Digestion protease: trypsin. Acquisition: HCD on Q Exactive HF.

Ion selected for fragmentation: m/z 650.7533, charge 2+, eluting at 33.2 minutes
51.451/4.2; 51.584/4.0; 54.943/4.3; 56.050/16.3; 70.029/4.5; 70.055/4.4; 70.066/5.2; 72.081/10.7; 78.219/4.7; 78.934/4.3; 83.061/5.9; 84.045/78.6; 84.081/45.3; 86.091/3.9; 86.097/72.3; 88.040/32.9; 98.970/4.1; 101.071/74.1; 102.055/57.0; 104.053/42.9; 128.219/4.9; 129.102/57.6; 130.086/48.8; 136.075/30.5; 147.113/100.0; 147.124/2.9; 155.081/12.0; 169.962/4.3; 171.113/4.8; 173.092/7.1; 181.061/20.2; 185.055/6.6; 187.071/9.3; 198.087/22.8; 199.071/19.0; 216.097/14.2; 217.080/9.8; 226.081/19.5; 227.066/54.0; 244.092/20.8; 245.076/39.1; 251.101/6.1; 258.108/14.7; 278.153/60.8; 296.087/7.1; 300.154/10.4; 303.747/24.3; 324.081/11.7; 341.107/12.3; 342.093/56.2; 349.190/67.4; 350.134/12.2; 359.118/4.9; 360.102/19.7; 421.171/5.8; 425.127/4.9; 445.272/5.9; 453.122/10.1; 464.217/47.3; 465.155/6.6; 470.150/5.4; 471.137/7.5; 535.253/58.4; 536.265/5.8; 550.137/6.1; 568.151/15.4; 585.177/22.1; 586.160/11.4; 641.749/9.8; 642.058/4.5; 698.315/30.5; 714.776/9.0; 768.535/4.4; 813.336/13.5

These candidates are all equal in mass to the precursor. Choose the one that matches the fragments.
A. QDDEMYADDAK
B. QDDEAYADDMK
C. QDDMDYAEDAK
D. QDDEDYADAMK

D.

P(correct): 99%
Peak labels: {"84.05": "imm. E-H2O", "84.08": "imm. K-NH3", "88.04": "imm. D", "101.07": "a1", "102.06": "imm. E", "104.05": "imm. M", "129.10": "y1-H2O", "130.09": "y1-NH3", "136.08": "imm. Y", "147.11": "y1", "187.07": "int AD", "216.10": "a2", "217.08": "int DE-CO", "226.08": "b2-H2O", "227.07": "b2-NH3", "244.09": "b2", "245.08": "int DE", "258.11": "int ADA", "278.15": "y2", "341.11": "b3-H2O", "342.09": "b3-NH3", "349.19": "y3", "350.13": "int DYA", "359.12": "b3", "360.10": "int DDE", "421.17": "int YADA", "464.22": "y4", "470.15": "b4-H2O", "471.14": "b4-NH3", "535.25": "y5", "585.18": "b5-H2O", "586.16": "b5-NH3", "641.75": "prec-H2O^2", "698.32": "y6", "813.34": "y7"}